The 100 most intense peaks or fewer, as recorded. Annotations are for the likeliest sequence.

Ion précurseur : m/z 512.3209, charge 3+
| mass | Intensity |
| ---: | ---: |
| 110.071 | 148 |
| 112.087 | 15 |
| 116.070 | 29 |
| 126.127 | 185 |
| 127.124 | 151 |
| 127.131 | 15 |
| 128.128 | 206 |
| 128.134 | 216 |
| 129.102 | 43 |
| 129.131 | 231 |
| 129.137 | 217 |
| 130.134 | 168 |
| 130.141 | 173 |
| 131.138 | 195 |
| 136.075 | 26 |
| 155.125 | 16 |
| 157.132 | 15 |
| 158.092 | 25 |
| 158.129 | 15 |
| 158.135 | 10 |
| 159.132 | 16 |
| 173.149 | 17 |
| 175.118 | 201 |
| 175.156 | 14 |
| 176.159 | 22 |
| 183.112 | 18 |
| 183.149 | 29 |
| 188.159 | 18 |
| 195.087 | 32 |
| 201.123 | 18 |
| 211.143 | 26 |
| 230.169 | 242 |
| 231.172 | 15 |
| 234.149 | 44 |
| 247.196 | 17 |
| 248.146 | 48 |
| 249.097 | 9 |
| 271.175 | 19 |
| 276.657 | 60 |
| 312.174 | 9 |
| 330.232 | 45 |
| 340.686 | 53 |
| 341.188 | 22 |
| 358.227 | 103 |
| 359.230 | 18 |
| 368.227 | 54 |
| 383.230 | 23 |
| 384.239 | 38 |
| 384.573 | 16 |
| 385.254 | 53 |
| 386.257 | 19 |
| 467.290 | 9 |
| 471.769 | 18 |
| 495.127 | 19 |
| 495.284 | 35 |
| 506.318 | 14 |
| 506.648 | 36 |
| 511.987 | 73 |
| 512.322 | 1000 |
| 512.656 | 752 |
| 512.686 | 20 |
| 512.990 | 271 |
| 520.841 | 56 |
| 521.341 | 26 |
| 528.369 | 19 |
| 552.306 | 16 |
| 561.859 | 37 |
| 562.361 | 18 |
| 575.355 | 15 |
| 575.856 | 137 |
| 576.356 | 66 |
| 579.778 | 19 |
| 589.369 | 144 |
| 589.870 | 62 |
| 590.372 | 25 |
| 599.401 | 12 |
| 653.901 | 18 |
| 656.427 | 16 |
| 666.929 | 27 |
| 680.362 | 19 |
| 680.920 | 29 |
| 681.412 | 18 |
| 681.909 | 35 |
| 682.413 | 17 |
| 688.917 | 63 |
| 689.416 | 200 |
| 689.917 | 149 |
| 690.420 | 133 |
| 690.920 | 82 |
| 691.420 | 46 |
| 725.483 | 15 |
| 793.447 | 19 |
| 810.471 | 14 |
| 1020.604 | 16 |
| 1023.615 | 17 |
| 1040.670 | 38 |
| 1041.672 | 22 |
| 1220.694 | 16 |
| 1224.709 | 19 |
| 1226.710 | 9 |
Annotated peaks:
110.071: imm(H)
112.087: imm(R-NH3)
126.127: reporter
127.124: reporter
127.131: reporter
128.128: reporter
128.134: reporter
129.131: reporter
129.137: reporter
130.134: reporter
130.141: reporter
131.138: reporter
158.092: y1-NH3
175.118: y1
183.149: int. PL-CO
195.087: int. HG
211.143: int. PL
230.169: whole tag
231.172: whole tag 13C
248.146: b2^2
271.175: y2-NH3
276.657: b3^2
312.174: b4^2
330.232: a1
340.686: b5^2
341.188: b5^2 13C
358.227: b1
359.230: b1 13C
368.227: y3-NH3
385.254: y3
386.257: y3 13C
467.290: a2
495.284: b2
506.318: precursor-H2O^3
506.648: precursor-NH3^3
512.322: precursor^3
512.656: precursor^3 13C
512.990: precursor^3 13C2
520.841: y8^2
521.341: y8^2 13C
528.369: int. GLK[+229.1629]
552.306: b3
575.856: b7^2
576.356: b7^2 13C
589.369: y9^2
589.870: y9^2 13C
590.372: y9^2 13C2
599.401: int. AGLK[+229.1629]
680.362: b5
680.920: b9^2
725.483: y4-NH3
793.447: b6
1040.670: y8
1041.672: y8 13C
Likeliest peptide: [+229.1629]-QHGAGLK[+229.1629]PLR
Conf.: very high
Mods: a TMT 6/10/11-plex tag on the N-terminus and a TMT 6/10/11-plex tag on K7; Elemental formula: C63[13C]8H121N19[15N]2O16; Precursor error: -6.5 ppm; Intensity explained: 79%; Bonds covered: 8 of 9; Neutral mass: 1533.941 Da; Order not fixed by the main ion series: P8-L9

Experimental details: Species: Mus musculus. Proteins were proteolysed with trypsin. MS2 spectra: HCD, acquired on Q Exactive Plus.